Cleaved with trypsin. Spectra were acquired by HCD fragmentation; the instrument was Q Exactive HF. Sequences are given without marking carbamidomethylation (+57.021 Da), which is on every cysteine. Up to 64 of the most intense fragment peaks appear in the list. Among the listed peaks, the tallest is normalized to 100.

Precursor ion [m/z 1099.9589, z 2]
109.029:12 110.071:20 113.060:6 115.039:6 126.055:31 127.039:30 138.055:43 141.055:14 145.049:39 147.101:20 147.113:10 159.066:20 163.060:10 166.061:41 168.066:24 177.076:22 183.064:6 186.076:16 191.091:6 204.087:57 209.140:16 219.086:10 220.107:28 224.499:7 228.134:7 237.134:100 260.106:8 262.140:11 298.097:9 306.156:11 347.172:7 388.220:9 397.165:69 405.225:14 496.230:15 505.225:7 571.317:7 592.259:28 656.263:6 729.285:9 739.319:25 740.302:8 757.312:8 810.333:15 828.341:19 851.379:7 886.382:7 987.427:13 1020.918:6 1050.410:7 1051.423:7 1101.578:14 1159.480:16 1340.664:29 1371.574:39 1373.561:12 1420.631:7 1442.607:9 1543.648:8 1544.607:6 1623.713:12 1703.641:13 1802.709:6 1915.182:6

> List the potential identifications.
VHCVCTAPDGDTFFSGGEDK
Conf.: very high, 99%

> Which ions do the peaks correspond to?
110.071 -> Imm-H; 147.113 -> y1; 209.140 -> a2; 237.134 -> b2; 260.106 -> CV internal; 262.140 -> y2; 298.097 -> HC internal; 397.165 -> b3; 496.230 -> b4; 505.225 -> y5; 592.259 -> y6; 656.263 -> b5; 739.319 -> y7; 757.312 -> b6; 810.333 -> b7-H2O; 828.341 -> b7; 886.382 -> y8; 987.427 -> y9; 1050.410 -> y19(2+); 1159.480 -> y11; 1371.574 -> y13; 1442.607 -> y14; 1543.648 -> y15

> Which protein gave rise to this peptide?
Uncharacterized protein (CHLRE_12g552900v5, A0A2K3D611), residues 269 to 288 (shared; other genes: 1).

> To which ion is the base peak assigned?
It is b2 at m/z 237.134: the first 2 residues (VH), charge 1+.

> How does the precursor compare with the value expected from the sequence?
With a calculated m/z of 1099.9595, the error comes to -0.6 ppm.